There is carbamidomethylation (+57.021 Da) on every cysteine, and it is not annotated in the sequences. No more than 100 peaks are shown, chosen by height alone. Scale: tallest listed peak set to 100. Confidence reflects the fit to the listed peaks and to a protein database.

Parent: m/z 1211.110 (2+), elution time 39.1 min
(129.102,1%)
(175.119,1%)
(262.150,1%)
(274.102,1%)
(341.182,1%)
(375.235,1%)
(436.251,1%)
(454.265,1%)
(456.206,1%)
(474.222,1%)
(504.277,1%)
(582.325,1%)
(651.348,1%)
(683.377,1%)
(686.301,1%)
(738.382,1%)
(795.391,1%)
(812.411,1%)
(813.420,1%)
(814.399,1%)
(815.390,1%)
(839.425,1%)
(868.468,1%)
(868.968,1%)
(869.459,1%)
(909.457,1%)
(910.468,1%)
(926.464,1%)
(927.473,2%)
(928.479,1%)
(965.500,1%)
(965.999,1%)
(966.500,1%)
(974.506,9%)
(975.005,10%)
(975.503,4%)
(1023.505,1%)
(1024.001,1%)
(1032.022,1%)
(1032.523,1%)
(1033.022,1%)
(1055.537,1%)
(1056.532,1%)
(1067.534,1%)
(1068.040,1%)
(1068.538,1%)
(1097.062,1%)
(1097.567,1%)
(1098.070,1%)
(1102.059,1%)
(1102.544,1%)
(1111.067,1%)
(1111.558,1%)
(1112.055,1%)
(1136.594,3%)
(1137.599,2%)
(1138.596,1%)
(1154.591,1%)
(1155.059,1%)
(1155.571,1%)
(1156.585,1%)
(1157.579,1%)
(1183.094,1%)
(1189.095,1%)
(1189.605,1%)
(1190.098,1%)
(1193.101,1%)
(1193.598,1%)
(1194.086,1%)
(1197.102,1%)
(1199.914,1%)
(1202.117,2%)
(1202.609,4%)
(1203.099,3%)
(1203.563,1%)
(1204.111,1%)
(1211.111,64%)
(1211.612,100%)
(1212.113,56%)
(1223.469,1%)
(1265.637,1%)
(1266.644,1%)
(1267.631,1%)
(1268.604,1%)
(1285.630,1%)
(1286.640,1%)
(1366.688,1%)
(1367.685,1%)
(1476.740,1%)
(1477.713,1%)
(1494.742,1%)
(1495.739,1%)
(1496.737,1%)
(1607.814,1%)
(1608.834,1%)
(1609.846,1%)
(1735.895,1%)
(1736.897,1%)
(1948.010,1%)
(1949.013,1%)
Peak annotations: [(175.119, "y1"), (262.150, "y2"), (375.235, "y3"), (504.277, "y4"), (651.348, "y5"), (738.382, "y6"), (839.425, "y7"), (926.464, "y8"), (1136.594, "y10"), (1265.637, "y11"), (1366.688, "y12"), (1494.742, "y13"), (1607.814, "y14"), (868.468, "y15^2+"), (1948.010, "y17"), (974.506, "y17^2+"), (1032.022, "y18^2+"), (1067.534, "y19^2+"), (1111.067, "y20^2+"), (474.222, "b5"), (686.301, "b7"), (814.399, "b8"), (927.473, "b9"), (1055.537, "b10"), (1156.585, "b11"), (1285.630, "b12"), (1476.740, "y13-18"), (1477.713, "y13-17"), (965.500, "y17-18^2+"), (1023.505, "y18-17^2+"), (1102.059, "y20-18^2+"), (1102.544, "y20-17^2+"), (341.182, "b4-18"), (456.206, "b5-18"), (909.457, "b9-18"), (1267.631, "b12-18"), (1268.604, "b12-17"), (1202.117, "precursor-18^2+"), (1202.609, "precursor-17^2+"), (1211.111, "precursor^2+"), (274.102, "internal-SAD"), (454.265, "internal-PDKL"), (582.325, "internal-PDKLQ"), (683.377, "internal-PDKLQT"), (868.968, "y15^2+ M+1"), (910.468, "b9-18 M+1"), (928.479, "b9 M+1"), (965.999, "y17-18^2+ M+1"), (966.500, "y17-18^2+ M+2"), (975.005, "y17^2+ M+1"), (975.503, "y17^2+ M+2"), (1024.001, "y18-17^2+ M+1"), (1032.523, "y18^2+ M+1"), (1033.022, "y18^2+ M+2"), (1056.532, "b10 M+1"), (1068.040, "y19^2+ M+1"), (1068.538, "y19^2+ M+2"), (1137.599, "y10 M+1"), (1138.596, "y10 M+2"), (1157.579, "b11 M+1"), (1211.612, "precursor^2+ M+1"), (1212.113, "precursor^2+ M+2"), (1266.644, "y11 M+1"), (1286.640, "b12 M+1"), (1367.685, "y12 M+1"), (1495.739, "y13 M+1"), (1496.737, "y13 M+2"), (1949.013, "y17 M+1")]
First choice: ISSADPDKLQTEPLSTSFEISR
Match probability: 0.99
PTMs: none | Molecular formula: C104H169N27O39 | Calculated monoisotopic mass: 2420.2071 Da | Order not fixed by the main ion series: I1-S2, P6-D7, P13-L14

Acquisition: Recorded for this sample: run type: standard. The spectra were recorded with HCD fragmentation. No biological sample was used; the peptides were synthesised.